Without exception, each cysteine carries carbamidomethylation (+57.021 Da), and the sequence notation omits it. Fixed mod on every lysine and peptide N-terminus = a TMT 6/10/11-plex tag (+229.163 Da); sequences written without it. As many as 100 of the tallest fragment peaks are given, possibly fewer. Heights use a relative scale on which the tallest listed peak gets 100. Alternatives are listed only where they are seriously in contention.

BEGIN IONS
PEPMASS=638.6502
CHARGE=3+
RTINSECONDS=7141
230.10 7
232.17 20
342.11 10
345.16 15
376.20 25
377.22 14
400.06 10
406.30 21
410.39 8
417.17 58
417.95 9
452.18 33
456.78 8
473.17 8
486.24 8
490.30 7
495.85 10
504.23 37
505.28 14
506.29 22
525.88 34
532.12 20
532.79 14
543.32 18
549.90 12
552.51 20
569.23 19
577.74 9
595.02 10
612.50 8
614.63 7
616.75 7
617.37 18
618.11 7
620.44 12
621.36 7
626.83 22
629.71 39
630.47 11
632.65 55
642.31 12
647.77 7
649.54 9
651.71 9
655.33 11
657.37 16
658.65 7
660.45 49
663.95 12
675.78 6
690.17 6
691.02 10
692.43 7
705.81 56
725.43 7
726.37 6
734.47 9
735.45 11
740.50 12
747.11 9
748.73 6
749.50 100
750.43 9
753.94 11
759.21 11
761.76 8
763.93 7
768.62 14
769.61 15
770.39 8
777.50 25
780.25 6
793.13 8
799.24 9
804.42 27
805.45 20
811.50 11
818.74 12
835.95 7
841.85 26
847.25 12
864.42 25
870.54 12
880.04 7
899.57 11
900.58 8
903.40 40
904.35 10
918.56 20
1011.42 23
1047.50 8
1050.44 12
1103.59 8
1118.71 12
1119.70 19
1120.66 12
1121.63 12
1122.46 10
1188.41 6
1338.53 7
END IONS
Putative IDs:
#1 DPGTGFVFSCLSGQGR (confidence 99%)
Modifications: only the fixed ones; Molecular formula: C80[13C]4H129N22[15N]O26S; Theoretical neutral mass: 1912.9304 Da; Explained intensity: 45%; Bonds covered: 11 of 15; From protein: Paladin (PALD1, Q9ULE6); Measured neutral mass: 1912.929 Da; Residues whose order the peaks leave open: P2-G5, G13-Q14
Explained peaks: 232.17 -> y2+, 417.17 -> y4+, 504.23 -> y5+, 617.37 -> y6+, 777.50 -> y7+, 864.42 -> y8+, 1011.42 -> y9+, 506.29 -> y9++, 629.71 -> y11++, 345.16 -> b1+, 657.37 -> b5+, 804.42 -> b6+, 903.40 -> b7+, 525.88 -> b8++, 569.23 -> b9++, 705.81 -> b11++, 749.50 -> b12++, 841.85 -> b14++, 870.54 -> b15++, 486.24 -> y5-H2O+, 740.50 -> b12-H2O++, 632.65 -> precursor-H2O+++, 505.28 -> y5+ iso1, 904.35 -> b7+ iso1

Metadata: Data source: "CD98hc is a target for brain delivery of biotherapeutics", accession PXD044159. Sample organism: Homo sapiens. The protein sample was treated with trypsin for digestion. Recorded with CID fragmentation (instrument: Orbitrap Fusion). Expect fragment mass errors of up to 0.5 m/z.